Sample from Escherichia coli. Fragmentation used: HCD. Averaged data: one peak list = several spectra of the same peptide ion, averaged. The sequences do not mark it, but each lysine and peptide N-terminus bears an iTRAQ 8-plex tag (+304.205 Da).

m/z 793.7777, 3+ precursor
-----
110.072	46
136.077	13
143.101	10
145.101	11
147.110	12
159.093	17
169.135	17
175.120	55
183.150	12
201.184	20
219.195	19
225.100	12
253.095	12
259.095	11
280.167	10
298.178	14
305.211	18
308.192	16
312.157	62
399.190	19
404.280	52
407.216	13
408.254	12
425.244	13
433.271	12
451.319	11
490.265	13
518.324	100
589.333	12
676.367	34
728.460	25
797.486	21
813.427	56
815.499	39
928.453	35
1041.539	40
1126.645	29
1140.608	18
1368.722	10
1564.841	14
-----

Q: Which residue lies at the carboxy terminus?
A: Arginine, R.

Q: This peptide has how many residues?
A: The peptide is 19 residues long.

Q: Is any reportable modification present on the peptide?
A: Negative.

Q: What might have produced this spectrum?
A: VNPLSPVDLVIDHSVTVDR
Certainty: secure

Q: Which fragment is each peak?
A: 175.120 = y1 +R; 490.265 = y4 +TVD; 589.333 = y5 +V; 676.367 = y6 +S; 813.427 = y7 +H; 407.216 = y7++; 928.453 = y8 +D; 1041.539 = y9 +I; 1140.608 = y10 +V; 1368.722 = y12 +DL; 1564.841 = y14 +PV; 404.280 = b1 +V; 518.324 = b2 +N; 728.460 = b4 +PL; 815.499 = b5 +S; 1126.645 = b8 +PVD; 797.486 = b5-H2O; 225.100 = int. HS; 253.095 = int. DH; 280.167 = int. PLS-H2O; 298.178 = int. PLS; 312.157 = int. PVD; 399.190 = int. SPVD; 425.244 = int. PVDL; 110.072 = H immonium; 305.211 = cleaved tag

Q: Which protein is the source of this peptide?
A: Aconitate hydratase A (acnA, P25516), residues 117 to 135.

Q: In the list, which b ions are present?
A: b1, b2, b4, b5 and b8.

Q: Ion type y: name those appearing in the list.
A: y1, y4, y5, y6, y7, y8, y9, y10, y12 and y14.

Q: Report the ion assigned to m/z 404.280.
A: The ion observed at m/z 404.280 is b1. It represents the first residue (V), charge 1+.